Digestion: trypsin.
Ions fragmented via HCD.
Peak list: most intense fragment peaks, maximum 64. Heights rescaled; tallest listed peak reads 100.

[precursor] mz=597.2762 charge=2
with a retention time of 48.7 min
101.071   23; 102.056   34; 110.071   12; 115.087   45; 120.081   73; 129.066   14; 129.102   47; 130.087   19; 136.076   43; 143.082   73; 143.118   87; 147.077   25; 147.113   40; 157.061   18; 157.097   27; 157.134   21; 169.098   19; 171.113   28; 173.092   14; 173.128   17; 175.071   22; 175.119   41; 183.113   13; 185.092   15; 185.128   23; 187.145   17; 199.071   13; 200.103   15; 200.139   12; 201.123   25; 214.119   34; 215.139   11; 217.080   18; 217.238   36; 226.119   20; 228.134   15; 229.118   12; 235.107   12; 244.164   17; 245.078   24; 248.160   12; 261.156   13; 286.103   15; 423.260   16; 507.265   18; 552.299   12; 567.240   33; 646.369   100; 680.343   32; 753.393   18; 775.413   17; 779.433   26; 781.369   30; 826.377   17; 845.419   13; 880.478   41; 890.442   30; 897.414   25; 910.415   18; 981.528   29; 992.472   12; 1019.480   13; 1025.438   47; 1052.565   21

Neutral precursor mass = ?
Result 1192.538 Da; calc: (m/z − 1.00728) × 2.

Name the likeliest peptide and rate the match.
SSEDEPFNLR - 0.99

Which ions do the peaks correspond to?
imm. E at 102.06; imm. F at 120.08; a2 at 147.08; b2-H2O at 157.06; b2 at 175.07; y1 at 175.12; b3-H2O at 286.10; y5 at 646.37; y6 at 775.41; y7 at 890.44; y8 at 1019.48

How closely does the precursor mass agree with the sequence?
With a calculated m/z of 597.2753, the error comes to +1.5 ppm.